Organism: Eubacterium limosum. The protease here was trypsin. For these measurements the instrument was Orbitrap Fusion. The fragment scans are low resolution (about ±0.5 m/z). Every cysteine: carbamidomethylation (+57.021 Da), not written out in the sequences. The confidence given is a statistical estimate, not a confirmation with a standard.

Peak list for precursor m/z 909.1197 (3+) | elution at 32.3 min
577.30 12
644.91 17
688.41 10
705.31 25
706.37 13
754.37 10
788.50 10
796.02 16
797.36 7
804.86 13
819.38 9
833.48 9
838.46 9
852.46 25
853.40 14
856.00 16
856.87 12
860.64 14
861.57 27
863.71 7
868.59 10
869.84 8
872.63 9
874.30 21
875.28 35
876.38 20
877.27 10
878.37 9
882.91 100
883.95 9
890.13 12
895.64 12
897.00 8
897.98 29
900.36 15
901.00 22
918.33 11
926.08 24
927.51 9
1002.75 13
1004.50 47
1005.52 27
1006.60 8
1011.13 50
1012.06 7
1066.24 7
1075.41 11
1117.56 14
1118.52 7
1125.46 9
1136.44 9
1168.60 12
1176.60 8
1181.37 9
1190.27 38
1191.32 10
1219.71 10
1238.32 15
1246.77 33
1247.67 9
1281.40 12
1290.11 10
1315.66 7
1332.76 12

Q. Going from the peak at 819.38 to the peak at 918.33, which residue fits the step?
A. The gap comes to 98.95. The residue that fits is valine (V), residue mass 99.07.

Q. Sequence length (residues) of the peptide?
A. A total of 24 residues.

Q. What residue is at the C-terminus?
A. K (lysine).

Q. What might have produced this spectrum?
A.
1. KEAAQYQVDMTQNTIEGIQTEISK - 0.99

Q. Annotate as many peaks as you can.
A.
577.30 → y5
705.31 → y6
875.28 → y8
1004.50 → y9
1117.56 → y10
1332.76 → y12
819.38 → b7
918.33 → b8
754.37 → b13^2
804.86 → b14^2
861.57 → b15^2
926.08 → b16^2
1011.13 → b18^2
1125.46 → b20^2
1190.27 → b21^2
1246.77 → b22^2
1315.66 → y12-17
900.36 → b8-18
1066.24 → b19-18^2
1290.11 → b23^2 or y23-18^2
706.37 → y6 isotope
876.38 → y8 isotope
1005.52 → y9 isotope
1118.52 → y10 isotope

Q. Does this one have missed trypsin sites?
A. Yes, 1: after K1.

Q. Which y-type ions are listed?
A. y5, y6, y8, y9, y10 and y12.